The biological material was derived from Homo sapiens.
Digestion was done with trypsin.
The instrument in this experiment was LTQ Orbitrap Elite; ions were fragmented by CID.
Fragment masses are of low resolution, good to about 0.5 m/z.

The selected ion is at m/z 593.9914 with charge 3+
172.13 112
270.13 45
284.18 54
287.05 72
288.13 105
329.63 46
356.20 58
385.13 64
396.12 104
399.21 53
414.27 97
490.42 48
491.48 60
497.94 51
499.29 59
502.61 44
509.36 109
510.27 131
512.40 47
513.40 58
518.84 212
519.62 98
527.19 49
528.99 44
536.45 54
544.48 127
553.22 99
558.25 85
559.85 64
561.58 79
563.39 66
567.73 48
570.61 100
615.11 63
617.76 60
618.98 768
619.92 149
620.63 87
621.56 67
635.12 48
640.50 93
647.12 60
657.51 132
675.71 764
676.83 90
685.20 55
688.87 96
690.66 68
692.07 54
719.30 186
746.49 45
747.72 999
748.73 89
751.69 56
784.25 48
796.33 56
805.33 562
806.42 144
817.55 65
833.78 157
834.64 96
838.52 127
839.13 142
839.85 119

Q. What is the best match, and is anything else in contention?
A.
* NGDGSLSIGEVLQLLHK [99%]

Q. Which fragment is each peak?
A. 284.18 (y2), 510.27 (y4), 751.69 (y6), 490.42 (y8²⁺), 518.84 (y9²⁺), 618.98 (y11²⁺), 675.71 (y12²⁺), 719.30 (y13²⁺), 747.72 (y14²⁺), 805.33 (y15²⁺), 833.78 (y16²⁺), 172.13 (b2), 287.05 (b3), 544.48 (b6), 817.55 (b16²⁺), 270.13 (b3-NH3)

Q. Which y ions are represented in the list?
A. y2, y4, y6, y8, y9, y11, y12, y13, y14, y15 and y16.

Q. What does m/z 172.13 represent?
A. The ion at m/z 172.13 is b2, corresponding to the first 2 residues (NG), charge 1+.

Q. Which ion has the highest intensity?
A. For m/z 747.72, the assignment is y14²⁺: the last 14 residues (GSLSIGEVLQLLHK), charge 2+.